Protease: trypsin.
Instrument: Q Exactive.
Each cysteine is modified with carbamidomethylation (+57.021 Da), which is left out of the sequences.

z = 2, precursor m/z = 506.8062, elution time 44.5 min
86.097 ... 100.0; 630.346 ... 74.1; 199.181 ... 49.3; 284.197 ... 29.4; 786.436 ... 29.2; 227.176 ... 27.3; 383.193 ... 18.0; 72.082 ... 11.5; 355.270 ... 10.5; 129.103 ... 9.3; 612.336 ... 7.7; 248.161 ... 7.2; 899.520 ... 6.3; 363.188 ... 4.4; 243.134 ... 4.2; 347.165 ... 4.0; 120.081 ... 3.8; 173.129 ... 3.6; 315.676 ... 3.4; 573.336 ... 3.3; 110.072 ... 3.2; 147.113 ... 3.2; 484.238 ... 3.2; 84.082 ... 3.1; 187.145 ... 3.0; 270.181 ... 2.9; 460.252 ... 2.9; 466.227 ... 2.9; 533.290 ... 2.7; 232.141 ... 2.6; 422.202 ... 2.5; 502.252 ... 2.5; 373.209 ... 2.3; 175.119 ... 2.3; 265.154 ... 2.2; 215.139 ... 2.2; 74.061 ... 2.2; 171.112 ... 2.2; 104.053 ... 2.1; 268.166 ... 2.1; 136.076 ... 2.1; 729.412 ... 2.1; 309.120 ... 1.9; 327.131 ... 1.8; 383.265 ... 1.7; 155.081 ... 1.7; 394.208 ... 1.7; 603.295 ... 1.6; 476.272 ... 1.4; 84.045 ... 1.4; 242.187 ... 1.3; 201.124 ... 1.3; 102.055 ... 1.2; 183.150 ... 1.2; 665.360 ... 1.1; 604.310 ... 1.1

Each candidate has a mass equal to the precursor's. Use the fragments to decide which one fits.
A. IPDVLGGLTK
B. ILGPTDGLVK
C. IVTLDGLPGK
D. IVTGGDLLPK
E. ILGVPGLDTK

Result: E, ILGVPGLDTK. Tally of matched b and y ions: 3 for A, 6 for B, 2 for C, 2 for D and 13 for E.

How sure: 99%
Assignments: {"147.113": "y1", "248.161": "y2", "363.188": "y3", "476.272": "y4", "533.290": "y5", "630.346": "y6", "315.676": "y6++", "729.412": "y7", "786.436": "y8", "899.520": "y9", "227.176": "b2", "284.197": "b3", "383.265": "b4", "129.103": "y1-H2O", "612.336": "y6-H2O", "199.181": "a2", "355.270": "a4", "155.081": "int PG", "171.112": "int LG", "268.166": "int PGL", "270.181": "int LGV", "383.193": "int PGLD", "484.238": "int PGLDT", "72.082": "Imm-V", "74.061": "Imm-T", "84.082": "Imm-K-NH3", "86.097": "Imm-L/I"}